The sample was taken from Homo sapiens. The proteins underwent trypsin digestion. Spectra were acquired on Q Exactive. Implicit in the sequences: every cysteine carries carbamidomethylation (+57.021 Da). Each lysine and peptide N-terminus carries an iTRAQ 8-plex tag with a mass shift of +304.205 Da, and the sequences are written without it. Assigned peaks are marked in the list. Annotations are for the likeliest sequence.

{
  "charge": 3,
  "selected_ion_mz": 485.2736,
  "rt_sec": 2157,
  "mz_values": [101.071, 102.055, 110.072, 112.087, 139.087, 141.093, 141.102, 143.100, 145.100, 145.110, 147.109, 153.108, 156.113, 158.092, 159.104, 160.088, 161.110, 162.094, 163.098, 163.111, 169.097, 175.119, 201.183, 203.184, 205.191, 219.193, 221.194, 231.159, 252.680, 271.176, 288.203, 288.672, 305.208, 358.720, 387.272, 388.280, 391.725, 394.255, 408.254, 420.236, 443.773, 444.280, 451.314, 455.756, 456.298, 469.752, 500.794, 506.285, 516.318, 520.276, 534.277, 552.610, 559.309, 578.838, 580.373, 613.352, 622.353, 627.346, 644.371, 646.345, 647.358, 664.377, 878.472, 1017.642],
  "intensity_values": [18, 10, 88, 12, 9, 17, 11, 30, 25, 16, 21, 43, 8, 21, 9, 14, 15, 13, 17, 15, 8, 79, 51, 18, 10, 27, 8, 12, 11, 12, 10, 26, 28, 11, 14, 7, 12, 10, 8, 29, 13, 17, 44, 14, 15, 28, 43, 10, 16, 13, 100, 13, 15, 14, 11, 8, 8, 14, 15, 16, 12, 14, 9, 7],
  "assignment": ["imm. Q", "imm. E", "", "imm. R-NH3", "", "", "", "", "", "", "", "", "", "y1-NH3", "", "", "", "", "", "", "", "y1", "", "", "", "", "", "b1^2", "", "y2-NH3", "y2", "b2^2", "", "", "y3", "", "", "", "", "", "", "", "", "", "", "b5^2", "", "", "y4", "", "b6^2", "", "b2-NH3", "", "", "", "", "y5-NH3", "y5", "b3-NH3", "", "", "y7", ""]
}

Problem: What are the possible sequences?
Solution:
- RDSFQEVLR, 0.99

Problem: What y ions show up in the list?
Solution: y1, y2, y3, y4, y5 and y7.

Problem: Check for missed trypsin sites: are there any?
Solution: Yes, 1: after R1.